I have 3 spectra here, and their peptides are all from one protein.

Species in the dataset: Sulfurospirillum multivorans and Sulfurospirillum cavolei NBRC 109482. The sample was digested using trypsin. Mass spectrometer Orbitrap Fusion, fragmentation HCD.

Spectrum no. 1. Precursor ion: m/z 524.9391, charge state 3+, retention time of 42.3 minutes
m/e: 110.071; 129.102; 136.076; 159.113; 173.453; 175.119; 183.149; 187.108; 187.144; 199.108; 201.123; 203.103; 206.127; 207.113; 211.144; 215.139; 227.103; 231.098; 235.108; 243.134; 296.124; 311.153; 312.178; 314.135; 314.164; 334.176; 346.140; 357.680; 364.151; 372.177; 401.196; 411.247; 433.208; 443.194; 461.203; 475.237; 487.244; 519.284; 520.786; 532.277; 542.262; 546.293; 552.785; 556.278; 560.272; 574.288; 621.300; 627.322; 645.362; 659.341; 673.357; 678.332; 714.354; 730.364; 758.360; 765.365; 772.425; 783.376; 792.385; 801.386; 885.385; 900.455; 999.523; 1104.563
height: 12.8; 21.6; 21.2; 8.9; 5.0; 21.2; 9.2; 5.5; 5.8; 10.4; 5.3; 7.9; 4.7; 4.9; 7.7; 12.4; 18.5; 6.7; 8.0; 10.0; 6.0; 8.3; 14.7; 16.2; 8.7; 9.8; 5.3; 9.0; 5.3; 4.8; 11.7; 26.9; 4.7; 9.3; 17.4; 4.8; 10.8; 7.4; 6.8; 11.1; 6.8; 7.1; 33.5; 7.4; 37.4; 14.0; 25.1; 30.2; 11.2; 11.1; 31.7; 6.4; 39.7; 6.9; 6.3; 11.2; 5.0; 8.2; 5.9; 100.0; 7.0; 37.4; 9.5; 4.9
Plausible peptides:
1. LPESFVVSSTDVHR (confidence 0.99)
Identified fragments:
| m/z | ion |
|---|---|
| 110.07 | immonium H |
| 159.11 | int. VS-28 |
| 175.12 | y1 |
| 183.15 | a2 |
| 187.11 | int. VS |
| 199.11 | int. PE-28 |
| 206.13 | y3^2+ |
| 207.11 | int. SF-28 |
| 211.14 | b2 |
| 227.10 | int. PE |
| 235.11 | int. SF |
| 296.12 | int. PES-18 |
| 312.18 | y2 |
| 314.14 | int. PES |
| 314.16 | y5^2+ |
| 334.18 | int. SFV |
| 346.14 | int. ESF-18 |
| 357.68 | y6^2+ |
| 364.15 | int. ESF |
| 401.20 | y7^2+ |
| 411.25 | y3 |
| 461.20 | int. PESF |
| 487.24 | y13^3+ |
| 546.29 | a5 |
| 556.28 | b5-18 |
| 560.27 | int. PESFV |
| 574.29 | b5 |
| 627.32 | y5 |
| 645.36 | a6 |
| 659.34 | int. PESFVV |
| 673.36 | b6 |
| 714.35 | y6 |
| 730.36 | y13^2+ |
| 772.43 | b7 |
| 783.38 | y7-18 |
| 801.39 | y7 |
| 900.46 | y8 |
| 999.52 | y9 |

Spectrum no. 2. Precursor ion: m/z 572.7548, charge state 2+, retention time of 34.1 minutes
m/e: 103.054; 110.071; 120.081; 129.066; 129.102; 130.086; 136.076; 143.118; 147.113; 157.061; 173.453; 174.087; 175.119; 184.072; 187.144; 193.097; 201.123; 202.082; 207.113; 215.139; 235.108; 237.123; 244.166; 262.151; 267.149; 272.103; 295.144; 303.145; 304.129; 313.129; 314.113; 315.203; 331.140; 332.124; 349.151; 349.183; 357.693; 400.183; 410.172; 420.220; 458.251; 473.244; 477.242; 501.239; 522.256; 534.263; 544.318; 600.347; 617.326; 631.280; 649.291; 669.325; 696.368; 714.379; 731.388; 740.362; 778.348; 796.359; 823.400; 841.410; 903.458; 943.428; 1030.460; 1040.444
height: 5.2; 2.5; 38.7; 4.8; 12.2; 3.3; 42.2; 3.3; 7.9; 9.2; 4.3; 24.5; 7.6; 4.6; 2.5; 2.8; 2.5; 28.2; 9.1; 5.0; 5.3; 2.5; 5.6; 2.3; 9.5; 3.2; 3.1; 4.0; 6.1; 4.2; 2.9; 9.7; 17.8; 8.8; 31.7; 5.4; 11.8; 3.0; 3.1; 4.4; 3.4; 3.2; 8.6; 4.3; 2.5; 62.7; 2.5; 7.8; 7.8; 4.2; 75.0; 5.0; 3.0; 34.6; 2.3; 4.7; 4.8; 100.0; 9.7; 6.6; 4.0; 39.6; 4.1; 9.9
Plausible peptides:
1. NSFFDGGASSR (confidence 0.99)
Identified fragments:
| m/z | ion |
|---|---|
| 120.08 | immonium F |
| 129.07 | int. GA |
| 174.09 | a2 |
| 175.12 | y1 |
| 184.07 | b2-18 |
| 202.08 | b2 |
| 207.11 | int. SF-28 |
| 235.11 | int. SF |
| 262.15 | y2 |
| 267.15 | int. FF-28 |
| 295.14 | int. FF |
| 331.14 | b3-18 |
| 332.12 | b3-17 |
| 349.15 | b3 |
| 349.18 | y3 |
| 410.17 | int. FFD |
| 420.22 | y4 |
| 477.24 | y5 |
| 534.26 | y6 |
| 631.28 | y7-18 |
| 649.29 | y7 |
| 778.35 | y8-18 |
| 796.36 | y8 |
| 943.43 | y9 |
| 1030.46 | y10 |

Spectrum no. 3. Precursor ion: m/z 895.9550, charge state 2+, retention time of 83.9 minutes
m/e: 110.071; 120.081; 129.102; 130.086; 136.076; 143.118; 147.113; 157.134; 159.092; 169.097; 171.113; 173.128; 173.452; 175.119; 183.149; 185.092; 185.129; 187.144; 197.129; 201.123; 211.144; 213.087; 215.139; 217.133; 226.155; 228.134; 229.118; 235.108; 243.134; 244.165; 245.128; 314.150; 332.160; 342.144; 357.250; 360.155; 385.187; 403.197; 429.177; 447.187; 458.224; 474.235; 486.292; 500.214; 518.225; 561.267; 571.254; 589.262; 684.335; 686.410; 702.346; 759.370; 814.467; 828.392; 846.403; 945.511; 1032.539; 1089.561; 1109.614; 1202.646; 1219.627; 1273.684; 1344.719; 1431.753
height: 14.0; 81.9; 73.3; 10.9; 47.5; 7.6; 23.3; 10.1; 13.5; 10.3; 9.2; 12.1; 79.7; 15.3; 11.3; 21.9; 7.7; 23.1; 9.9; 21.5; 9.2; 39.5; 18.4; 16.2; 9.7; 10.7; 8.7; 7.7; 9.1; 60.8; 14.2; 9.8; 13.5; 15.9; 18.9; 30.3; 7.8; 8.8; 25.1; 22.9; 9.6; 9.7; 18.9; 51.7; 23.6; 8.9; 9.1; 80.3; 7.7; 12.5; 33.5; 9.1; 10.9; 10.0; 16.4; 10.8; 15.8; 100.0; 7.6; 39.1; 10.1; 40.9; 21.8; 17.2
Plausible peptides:
1. DPFSAALGSMQSIELPK (confidence 0.99)
Identified fragments:
| m/z | ion |
|---|---|
| 120.08 | immonium F |
| 129.10 | y1-18 |
| 130.09 | y1-17 |
| 143.12 | int. LG-28 |
| 147.11 | y1 |
| 157.13 | int. AL-28 |
| 171.11 | int. LG |
| 173.13 | int. SI-28 |
| 183.15 | int. LP-28 |
| 185.09 | a2 |
| 185.13 | int. AL |
| 201.12 | int. SI |
| 211.14 | int. LP |
| 213.09 | b2 |
| 215.14 | int. IE-28 |
| 217.13 | int. PF-28 |
| 226.16 | y2-18 |
| 235.11 | int. FS |
| 243.13 | int. IE |
| 244.17 | y2 |
| 245.13 | int. PF |
| 332.16 | a3 |
| 342.14 | b3-18 |
| 357.25 | y3 |
| 360.16 | b3 |
| 403.20 | int. PFSA |
| 429.18 | b4-18 |
| 447.19 | b4 |
| 458.22 | int. QSIE |
| 474.24 | int. PFSAA |
| 486.29 | y4 |
| 500.21 | b5-18 |
| 518.23 | b5 |
| 561.27 | a6 |
| 571.25 | b6-18 |
| 589.26 | b6 |
| 684.34 | b7-18 |
| 686.41 | y6 |
| 702.35 | b7 |
| 759.37 | b8 |
| 814.47 | y7 |
| 828.39 | b9-18 |
| 846.40 | b9 |
| 945.51 | y8 |
| 1032.54 | y9 |
| 1089.56 | y10 |
| 1202.65 | y11 |
| 1273.68 | y12 |
| 1344.72 | y13 |
| 1431.75 | y14 |

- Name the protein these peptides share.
  Cell shape-determining protein MreB (mreB2, A0AA86AP75, Sulfurospirillum multivorans).

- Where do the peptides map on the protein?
  NSFFDGGASSR (44-54), DPFSAALGSMQSIELPK (135-151), LPESFVVSSTDVHR (236-249).

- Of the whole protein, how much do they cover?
  42 of 335 residues (13%).